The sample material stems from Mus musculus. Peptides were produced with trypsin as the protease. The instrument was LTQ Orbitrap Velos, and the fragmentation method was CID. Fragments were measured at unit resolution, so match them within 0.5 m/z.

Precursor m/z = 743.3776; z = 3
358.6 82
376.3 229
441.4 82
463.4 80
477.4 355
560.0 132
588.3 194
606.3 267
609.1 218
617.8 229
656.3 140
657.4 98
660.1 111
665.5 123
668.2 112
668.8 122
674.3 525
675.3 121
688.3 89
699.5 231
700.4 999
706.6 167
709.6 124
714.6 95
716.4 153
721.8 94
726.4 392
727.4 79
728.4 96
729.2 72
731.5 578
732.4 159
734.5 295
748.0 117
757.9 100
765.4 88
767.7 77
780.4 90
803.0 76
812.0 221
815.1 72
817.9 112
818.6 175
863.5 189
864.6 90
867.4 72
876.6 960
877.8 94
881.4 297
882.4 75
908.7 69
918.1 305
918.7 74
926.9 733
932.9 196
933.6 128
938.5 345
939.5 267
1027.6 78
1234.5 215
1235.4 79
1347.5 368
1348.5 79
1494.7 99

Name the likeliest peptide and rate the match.
[TMT6plex]-QDSQTENSDIFQETK[TMT6plex] (prob. 99%)

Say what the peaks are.
376.3: y1
441.4: y5^2
477.4: y2
588.3: y3-18
606.3: y3
617.8: b9^2
665.5: b10-18^2
674.3: b10^2
688.3: b4
716.4: y4-18
734.5: y4
748.0: b11^2
803.0: b12-18^2
812.0: b12^2
863.5: y5-18
864.6: y5-18 isotope
867.4: b13-18^2
876.6: b13^2
881.4: y5
882.4: y5 isotope
918.1: b14-18^2 or b6
926.9: b14^2
1234.5: b9
1235.4: b9 isotope
1347.5: b10
1348.5: b10 isotope
1494.7: b11